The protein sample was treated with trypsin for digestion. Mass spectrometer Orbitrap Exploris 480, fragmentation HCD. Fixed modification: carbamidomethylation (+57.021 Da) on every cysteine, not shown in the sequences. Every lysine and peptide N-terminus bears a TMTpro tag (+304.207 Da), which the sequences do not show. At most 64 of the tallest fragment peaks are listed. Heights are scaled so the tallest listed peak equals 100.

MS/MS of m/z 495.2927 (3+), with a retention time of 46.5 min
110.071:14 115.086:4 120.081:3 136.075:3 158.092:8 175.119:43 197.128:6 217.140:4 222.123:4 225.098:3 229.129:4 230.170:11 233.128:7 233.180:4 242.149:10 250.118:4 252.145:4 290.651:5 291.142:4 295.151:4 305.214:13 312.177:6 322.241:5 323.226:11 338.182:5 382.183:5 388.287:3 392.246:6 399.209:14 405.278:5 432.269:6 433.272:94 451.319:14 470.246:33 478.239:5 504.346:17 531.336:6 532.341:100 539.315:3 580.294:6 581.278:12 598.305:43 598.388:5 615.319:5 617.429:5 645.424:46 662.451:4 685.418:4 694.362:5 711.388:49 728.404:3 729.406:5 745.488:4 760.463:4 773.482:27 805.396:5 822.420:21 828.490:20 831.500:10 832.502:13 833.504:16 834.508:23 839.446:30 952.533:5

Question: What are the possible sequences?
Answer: QVLQLQASHR
Reliability: almost certain, 99%

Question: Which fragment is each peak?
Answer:
532.341: b2
433.272: b1
711.388: y6
645.424: b3
598.305: y5
175.119: y1
470.246: y4
839.446: y7
773.482: b4
822.420: y7-NH3
504.346: a2
399.209: y3
110.071: imm(H)
305.214: cleaved tag
581.278: y5-NH3
242.149: LQ internal
158.092: y1-NH3
312.177: y2
580.294: y5-H2O
290.651: y5-H2O^2
382.183: y3-NH3
405.278: a1
617.429: a3
952.533: y8
694.362: y6-NH3
745.488: a4
295.151: y2-NH3
291.142: y5-NH3^2
225.098: SH internal

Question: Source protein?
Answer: Ribosome-binding protein 1 (RRBP1, Q9P2E9), residues 865 to 874.